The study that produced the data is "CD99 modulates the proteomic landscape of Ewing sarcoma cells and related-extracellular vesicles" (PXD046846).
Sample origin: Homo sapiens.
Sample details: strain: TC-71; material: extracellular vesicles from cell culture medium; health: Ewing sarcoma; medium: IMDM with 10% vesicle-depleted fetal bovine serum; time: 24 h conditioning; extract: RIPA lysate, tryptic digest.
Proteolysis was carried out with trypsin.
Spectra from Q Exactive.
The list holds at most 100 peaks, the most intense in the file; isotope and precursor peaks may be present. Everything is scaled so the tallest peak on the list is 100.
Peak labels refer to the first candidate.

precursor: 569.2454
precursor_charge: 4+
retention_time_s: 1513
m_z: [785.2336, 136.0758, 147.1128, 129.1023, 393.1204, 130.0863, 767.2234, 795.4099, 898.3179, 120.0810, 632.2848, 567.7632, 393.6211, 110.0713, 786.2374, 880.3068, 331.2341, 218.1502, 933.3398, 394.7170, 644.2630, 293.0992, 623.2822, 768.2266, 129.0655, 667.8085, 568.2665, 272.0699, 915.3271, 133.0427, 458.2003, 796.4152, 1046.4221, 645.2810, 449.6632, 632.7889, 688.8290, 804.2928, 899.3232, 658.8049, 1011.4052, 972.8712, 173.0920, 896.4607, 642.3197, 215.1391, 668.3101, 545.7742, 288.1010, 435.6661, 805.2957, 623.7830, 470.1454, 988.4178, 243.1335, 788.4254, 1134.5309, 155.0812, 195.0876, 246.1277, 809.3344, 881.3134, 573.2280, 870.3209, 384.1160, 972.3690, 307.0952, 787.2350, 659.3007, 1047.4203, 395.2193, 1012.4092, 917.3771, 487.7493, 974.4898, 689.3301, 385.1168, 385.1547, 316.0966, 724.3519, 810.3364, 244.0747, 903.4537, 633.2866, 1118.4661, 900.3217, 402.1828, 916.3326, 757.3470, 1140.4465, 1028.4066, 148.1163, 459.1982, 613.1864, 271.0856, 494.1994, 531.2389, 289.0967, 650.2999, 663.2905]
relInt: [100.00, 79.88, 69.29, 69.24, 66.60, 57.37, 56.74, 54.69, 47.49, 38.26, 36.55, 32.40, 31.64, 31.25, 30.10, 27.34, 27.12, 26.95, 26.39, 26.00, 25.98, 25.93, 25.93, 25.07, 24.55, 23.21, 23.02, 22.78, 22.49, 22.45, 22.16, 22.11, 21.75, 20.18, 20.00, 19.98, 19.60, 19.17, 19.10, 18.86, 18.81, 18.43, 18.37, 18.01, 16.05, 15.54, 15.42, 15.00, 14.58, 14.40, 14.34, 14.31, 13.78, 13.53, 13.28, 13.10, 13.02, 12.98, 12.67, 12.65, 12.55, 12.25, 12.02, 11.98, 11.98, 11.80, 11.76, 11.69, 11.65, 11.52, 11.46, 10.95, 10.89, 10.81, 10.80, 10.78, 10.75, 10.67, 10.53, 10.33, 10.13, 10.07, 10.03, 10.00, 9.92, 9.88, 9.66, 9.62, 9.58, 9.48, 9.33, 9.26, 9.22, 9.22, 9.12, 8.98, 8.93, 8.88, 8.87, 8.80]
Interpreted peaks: {"147.1128": "y1", "218.1502": "y2", "331.2341": "y3", "788.4254": "y7", "394.7170": "y7²⁺", "903.4537": "y8", "974.4898": "y9", "487.7493": "y9²⁺", "1134.5309": "y10", "632.2848": "y11²⁺", "688.8290": "y12²⁺", "316.0966": "b2", "613.1864": "b4", "307.0952": "b4²⁺", "785.2336": "b6", "393.1204": "b6²⁺", "898.3179": "b7", "449.6632": "b7²⁺", "1011.4052": "b8", "1140.4465": "b9", "972.3690": "b16²⁺", "129.1023": "y1-H2O", "130.0863": "y1-NH3", "623.2822": "y11-H2O²⁺", "767.2234": "b6-H2O", "384.1160": "b6-H2O²⁺", "880.3068": "b7-H2O", "288.1010": "a2", "870.3209": "a7", "195.0876": "int(HG)", "215.1391": "int(LE-CO)", "243.1335": "int(LE)", "458.2003": "int(ADDR)", "470.1454": "int(C(+57.02)HGD)", "110.0713": "immonium H", "133.0427": "immonium C(cam)", "148.1163": "y1+i", "393.6211": "b6²⁺+i", "395.2193": "y7²⁺+i", "623.7830": "y11-H2O²⁺+i", "632.7889": "y11²⁺+i", "633.2866": "y11²⁺+2i", "689.3301": "y12²⁺+i", "768.2266": "b6-H2O+i", "786.2374": "b6+i", "787.2350": "b6+2i", "881.3134": "b7-H2O+i", "899.3232": "b7+i", "900.3217": "b7+2i", "972.8712": "b16²⁺+i", "1012.4092": "b8+i"}
Likeliest peptide: (+26.02)-EC(+57.02)C(+57.02)HGDLLEC(+57.02)ADDRADLAK
Certainty: 0.70
Next best: something unlisted (confidence 0.30)
Precursor neutral mass: 2272.952 Da